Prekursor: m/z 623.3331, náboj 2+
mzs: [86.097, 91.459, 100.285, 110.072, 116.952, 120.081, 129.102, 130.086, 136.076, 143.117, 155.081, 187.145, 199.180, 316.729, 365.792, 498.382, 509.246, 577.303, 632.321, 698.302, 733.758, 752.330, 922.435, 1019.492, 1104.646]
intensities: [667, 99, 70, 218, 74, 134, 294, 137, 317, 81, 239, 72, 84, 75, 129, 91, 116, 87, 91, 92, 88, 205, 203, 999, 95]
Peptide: LLPGIQDGYNR (90%)
Mods: none; Molecular formula: C55H88N16O17; Monoisotopic mass: 1244.6513 Da; Explained intensity: 59%; Order not fixed by the main ion series: G4-I5, Q6-D7, G8-R11
Peak assignments: y4 (509.246); y6 (752.330); y8 (922.435); y9 (1019.492); a2 (199.180); internal-PG (155.081); Imm-L/I (86.097); Imm-Y (136.076)

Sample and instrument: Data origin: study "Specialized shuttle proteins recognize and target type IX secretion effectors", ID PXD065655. Sample source (organism): Flavobacterium johnsoniae. Conditions of this sample: strain: CJ1827 (streptomycin-resistant derivative of ATCC 17061); material: cell lysate; medium: Casitone Yeast Extract (CYE); extract: anti-GFP co-immunoprecipitation after DSSO cross-linking. Protein digestion was performed with trypsin. Tandem mass spectra were obtained on Q Exactive Plus. Charge deconvolution was applied to those fragments whose charge was readable.